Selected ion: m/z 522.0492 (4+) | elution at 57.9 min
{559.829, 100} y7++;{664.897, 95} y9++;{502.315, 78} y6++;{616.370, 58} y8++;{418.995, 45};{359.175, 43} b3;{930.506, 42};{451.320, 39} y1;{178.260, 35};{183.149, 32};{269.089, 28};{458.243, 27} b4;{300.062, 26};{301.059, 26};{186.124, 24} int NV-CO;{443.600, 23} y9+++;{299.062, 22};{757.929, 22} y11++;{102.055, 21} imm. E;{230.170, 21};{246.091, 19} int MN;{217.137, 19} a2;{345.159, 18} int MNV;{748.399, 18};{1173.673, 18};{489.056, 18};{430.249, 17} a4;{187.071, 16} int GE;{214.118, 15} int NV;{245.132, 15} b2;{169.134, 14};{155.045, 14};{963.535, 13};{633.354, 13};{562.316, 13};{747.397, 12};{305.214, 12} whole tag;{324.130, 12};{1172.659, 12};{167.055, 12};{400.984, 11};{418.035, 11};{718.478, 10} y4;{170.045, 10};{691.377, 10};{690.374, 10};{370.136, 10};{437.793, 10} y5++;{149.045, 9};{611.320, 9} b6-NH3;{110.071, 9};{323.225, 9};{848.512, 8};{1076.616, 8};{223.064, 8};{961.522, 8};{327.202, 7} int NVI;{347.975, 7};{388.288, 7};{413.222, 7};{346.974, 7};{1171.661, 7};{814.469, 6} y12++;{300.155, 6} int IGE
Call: IMNVIGEPIDERGPIK[TMTpro]
Estimated confidence: 0.99
Mods: a TMTpro tag on K16; Elemental formula: C86[13C]7H158N22[15N]2O27S; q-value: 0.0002; Residues the ladder does not order: I1-M2, G6-E7, G13-I15

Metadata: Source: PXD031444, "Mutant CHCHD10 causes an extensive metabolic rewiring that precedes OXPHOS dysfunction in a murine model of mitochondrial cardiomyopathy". Biological source: Mus musculus. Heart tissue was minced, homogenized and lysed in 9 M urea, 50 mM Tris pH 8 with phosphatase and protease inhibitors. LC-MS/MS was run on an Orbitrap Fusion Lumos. Sample conditions: material: heart. The sample was digested using trypsin. The spectra come from Orbitrap Fusion Lumos, and fragmentation was by HCD.